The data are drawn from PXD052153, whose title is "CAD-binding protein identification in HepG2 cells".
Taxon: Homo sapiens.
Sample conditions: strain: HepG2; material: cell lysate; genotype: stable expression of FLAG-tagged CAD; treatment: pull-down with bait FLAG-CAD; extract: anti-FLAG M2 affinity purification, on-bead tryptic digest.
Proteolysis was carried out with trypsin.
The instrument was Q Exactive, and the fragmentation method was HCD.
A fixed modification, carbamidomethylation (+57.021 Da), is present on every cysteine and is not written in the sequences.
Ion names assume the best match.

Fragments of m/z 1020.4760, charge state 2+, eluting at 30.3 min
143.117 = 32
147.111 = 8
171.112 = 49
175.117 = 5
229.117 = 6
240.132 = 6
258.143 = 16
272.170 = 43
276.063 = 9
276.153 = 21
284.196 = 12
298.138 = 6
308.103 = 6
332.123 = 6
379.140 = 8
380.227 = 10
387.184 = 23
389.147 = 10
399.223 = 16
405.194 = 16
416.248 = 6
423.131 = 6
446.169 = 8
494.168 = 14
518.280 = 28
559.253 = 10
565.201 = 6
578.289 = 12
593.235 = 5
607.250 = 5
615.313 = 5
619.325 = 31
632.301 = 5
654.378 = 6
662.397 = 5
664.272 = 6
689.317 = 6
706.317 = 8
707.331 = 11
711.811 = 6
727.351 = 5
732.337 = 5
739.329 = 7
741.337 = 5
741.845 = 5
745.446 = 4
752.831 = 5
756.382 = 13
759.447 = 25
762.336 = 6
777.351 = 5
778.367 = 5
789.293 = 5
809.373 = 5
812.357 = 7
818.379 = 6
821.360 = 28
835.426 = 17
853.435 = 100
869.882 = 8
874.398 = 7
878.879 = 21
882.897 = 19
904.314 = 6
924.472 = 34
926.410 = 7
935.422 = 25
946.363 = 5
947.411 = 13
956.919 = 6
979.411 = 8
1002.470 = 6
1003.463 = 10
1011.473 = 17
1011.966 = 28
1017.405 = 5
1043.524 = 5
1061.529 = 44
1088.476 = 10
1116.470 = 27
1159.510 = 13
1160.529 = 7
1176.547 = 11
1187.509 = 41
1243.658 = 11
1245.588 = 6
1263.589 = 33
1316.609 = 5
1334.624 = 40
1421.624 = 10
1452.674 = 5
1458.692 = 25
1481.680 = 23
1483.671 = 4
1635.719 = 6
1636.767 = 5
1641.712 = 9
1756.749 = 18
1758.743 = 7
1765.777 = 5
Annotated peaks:
* 143.117 = a2
* 147.111 = y1
* 171.112 = b2
* 229.117 = internal ID
* 258.143 = y2-H2O
* 276.063 = internal DC
* 276.153 = y2
* 284.196 = b3
* 308.103 = internal CF
* 379.140 = internal CFA
* 387.184 = y3-H2O
* 389.147 = internal IDC
* 399.223 = b4
* 405.194 = y3
* 423.131 = internal DCF
* 494.168 = internal DCFA
* 518.280 = y4
* 559.253 = b5
* 578.289 = internal PHTLE
* 619.325 = y5
* 632.301 = y11++
* 706.317 = b6
* 707.331 = internal PHTLEE
* 732.337 = y13-H2O++
* 741.337 = y13++
* 741.845 = y13++ M+1
* 752.831 = b14-H2O++
* 756.382 = y6
* 777.351 = b7
* 809.373 = b15-H2O++
* 812.357 = y14-H2O++
* 818.379 = b15++
* 821.360 = y14++
* 835.426 = y7-H2O
* 853.435 = y7
* 869.882 = y15-H2O++
* 878.879 = y15++
* 882.897 = b16++
* 924.472 = y8
* 926.410 = y16-H2O++
* 935.422 = y16++
* 947.411 = b17++
* 979.411 = b9
* 1011.473 = precursor-H2O++
* 1011.966 = precursor-NH3++
* 1043.524 = y9-H2O
* 1061.529 = y9
* 1088.476 = a10
* 1116.470 = b10
* 1159.510 = y10-NH3
* 1176.547 = y10
* 1187.509 = b11
* 1245.588 = y11-H2O
* 1263.589 = y11
* 1316.609 = y12-H2O
* 1334.624 = y12
* 1421.624 = b13
* 1481.680 = y13
* 1635.719 = b15
* 1641.712 = y14
* 1756.749 = y15
Ranked matches:
1. AVIDCFASDHAPHTLEEK (confidence 0.99)
Modified residues: only the fixed ones | Calculated mass: 2038.9418 Da | Backbone bonds with an ion: 16 of 17 | Taxon: Homo sapiens | Cleavage: one end was not made by the enzyme | Stretches of unproven order: A1-V2